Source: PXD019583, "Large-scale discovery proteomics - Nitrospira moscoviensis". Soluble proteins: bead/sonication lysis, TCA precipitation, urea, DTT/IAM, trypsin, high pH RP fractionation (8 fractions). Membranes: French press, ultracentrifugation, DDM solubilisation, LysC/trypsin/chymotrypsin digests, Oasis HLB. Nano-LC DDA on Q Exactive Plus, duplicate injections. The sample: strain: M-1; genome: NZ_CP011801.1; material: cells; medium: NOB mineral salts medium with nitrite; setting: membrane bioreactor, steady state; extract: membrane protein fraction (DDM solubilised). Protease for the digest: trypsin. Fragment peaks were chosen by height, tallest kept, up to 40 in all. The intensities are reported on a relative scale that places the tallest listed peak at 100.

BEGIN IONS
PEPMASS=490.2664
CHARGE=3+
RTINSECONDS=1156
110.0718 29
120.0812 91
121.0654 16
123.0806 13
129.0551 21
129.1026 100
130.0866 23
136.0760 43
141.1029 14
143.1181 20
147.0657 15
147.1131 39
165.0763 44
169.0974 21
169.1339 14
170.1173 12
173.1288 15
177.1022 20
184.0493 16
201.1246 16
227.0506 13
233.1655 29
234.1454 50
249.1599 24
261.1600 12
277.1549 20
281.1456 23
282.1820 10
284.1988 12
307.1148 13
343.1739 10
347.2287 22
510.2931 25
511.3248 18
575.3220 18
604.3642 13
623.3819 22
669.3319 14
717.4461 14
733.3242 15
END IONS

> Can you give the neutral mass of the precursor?
It is 1467.777 Da, since (m/z − 1.00728) × 3 gives that value.

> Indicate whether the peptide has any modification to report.
Yes. On the peptide: oxidation on M4.

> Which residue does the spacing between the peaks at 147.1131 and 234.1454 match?
That is a gap of 87.0323, so it matches serine (S) (residue mass 87.0320).

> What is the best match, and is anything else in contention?
ADRM[+15.9949]VSGILYISK, 0.99

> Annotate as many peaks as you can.
y1	147.1131
y2	234.1454
y3	347.2287
y4	510.2931
y5	623.3819
b3	343.1739
b7	733.3242
y1-H2O	129.1026
y1-NH3	130.0866
b7-CH4SO	669.3319
internal-GIL	284.1988
imm. Y	136.0760